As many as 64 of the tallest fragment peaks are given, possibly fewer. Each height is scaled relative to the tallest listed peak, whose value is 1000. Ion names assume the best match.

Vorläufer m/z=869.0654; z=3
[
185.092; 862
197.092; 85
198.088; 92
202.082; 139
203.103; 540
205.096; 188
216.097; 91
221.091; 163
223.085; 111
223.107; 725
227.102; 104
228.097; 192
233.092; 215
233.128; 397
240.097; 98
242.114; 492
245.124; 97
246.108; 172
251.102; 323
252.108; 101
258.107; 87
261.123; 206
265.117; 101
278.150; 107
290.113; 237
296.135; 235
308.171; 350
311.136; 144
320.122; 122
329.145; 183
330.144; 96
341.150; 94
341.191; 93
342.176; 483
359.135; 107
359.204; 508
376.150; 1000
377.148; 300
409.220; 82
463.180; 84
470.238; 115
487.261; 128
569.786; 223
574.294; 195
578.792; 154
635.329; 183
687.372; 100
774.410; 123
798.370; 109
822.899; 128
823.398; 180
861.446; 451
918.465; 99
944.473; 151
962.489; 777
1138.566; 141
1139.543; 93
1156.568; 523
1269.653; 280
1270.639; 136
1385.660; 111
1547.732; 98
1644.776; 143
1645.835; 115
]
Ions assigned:
- 185.092: b2-H2O
- 198.088: internal SQ-H2O
- 202.082: internal GGS
- 203.103: b2
- 216.097: internal SQ
- 221.091: internal YG
- 223.107: internal SY-CO
- 228.097: internal TGS-H2O
- 233.092: internal SY-H2O
- 233.128: internal PY-CO
- 242.114: b3-H2O
- 245.124: y2-NH3
- 246.108: internal TGS
- 251.102: internal SY
- 261.123: internal PY
- 296.135: internal H(cam)T
- 308.171: internal IH(cam)
- 329.145: b4-H2O
- 341.191: y3-H2O
- 342.176: y3-NH3
- 359.204: y3
- 376.150: internal PYD
- 409.220: internal IH(cam)T
- 463.180: internal SPYD
- 470.238: y4-NH3
- 487.261: y4
- 569.786: y10-H2O++
- 574.294: y5
- 578.792: y10++
- 635.329: y11++
- 687.372: y6
- 774.410: y7
- 822.899: y14++
- 823.398: y14++ isotope
- 861.446: y8
- 944.473: y9-H2O
- 962.489: y9
- 1138.566: y10-H2O
- 1139.543: y10-NH3
- 1156.568: y10
- 1269.653: y11
- 1547.732: y13
Candidates, best first:
  TTGSYSYGGSPYDIH(cam)TSSLSQPSR (prob. 0.90)
Formula: C111H165N31O42; Monoisotopic mass: 2604.1728 Da; Precursor error: +0.6 ppm; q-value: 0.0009; Measured neutral mass: 2604.174 Da; Residues the ladder does not order: G3-S10, Y12-D13, P22-R24

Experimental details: Digested with trypsin. How were the ions fragmented? By HCD.